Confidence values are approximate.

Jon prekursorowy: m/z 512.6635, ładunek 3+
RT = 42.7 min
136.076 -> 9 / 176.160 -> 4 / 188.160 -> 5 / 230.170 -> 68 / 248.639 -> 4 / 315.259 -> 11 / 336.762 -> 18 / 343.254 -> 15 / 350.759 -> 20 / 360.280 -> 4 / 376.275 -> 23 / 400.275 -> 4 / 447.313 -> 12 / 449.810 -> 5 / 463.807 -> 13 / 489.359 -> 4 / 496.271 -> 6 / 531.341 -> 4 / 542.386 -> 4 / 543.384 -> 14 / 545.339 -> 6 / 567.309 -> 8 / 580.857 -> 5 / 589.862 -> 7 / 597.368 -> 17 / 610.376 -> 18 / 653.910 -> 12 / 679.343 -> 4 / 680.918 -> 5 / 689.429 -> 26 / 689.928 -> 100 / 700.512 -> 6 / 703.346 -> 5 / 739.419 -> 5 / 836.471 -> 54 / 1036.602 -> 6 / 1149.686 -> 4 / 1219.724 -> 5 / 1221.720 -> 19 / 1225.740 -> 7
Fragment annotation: y1 376.275, y2 447.313, y3 610.376, y4 739.419, y5 836.471, y6++ 597.368, b1 343.254, b2 700.512, b2++ 350.759, b4++ 463.807, b5++ 545.339, b6++ 580.857, a1 315.259, immonium Y 136.076, whole tag 230.170
Sequences that fit: {"[TMT6plex]-LK[TMT6plex]PEYAK[TMT6plex]": "near certain, 99%"}
Mods: a TMT 6/10/11-plex tag on the N-terminus, a TMT 6/10/11-plex tag on K2 and a TMT 6/10/11-plex tag on K7
Elemental formula: C64[13C]12H125N12[15N]3O17
Error: -0.3 ppm
Explained intensity: 50%
Backbone bonds with an ion: 6 of 6
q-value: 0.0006
Order not fixed by the main ion series: none

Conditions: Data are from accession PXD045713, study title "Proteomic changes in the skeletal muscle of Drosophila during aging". Taxon: Drosophila melanogaster. Recorded for this sample: run type: fraction series; strain: w1118; material: thorax (skeletal muscle), male; mixed conditions: age 1 week and 8 weeks; fraction: 7. The proteins were cleaved with trypsin. These are HCD spectra acquired on Orbitrap Fusion.